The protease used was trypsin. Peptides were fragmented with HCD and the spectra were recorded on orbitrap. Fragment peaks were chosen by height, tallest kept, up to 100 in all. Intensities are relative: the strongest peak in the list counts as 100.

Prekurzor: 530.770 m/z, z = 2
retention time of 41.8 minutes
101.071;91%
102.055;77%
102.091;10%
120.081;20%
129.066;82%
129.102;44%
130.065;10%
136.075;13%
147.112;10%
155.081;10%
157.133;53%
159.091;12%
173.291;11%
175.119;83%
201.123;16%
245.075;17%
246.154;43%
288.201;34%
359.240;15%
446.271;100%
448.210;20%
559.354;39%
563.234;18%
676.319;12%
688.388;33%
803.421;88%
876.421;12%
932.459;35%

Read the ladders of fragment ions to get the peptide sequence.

Given a precursor m/z of 530.770 and a charge of 2+, the neutral mass equals 1059.525 Da.

y fragments, read from the C-terminus, starting with one water and one proton (19.018):
y1 175.119: +156.101 = R
y2 246.154: +71.035 = A
y3 359.240: +113.086 = L/I
y4 446.271: +87.031 = S
y5 559.354: +113.083 = L/I
y6 688.388: +129.034 = E
y7 803.421: +115.033 = D
y8 932.459: +129.038 = E
Final y -> MH+: 128.07 = a gap that could be Q, or A + G

These steps get as far as (128.07 Da)EDELSLAR, leaving the gaps open. L stands for leucine or isoleucine, which have the same mass.

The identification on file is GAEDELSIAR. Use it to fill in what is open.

GA accounts for the 128.07 gap (calc. 128.059).
Calculated mass 1059.520 Da; observed 1059.525 Da.

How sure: firm, 99%
Annotated peaks:
446.271  y4
101.071  a2
803.421  y7
175.119  y1
129.066  b2
102.055  imm(E)
246.154  y2
559.354  y5
932.459  y8
688.388  y6
245.075  int. ED
201.123  int. LS
359.240  y3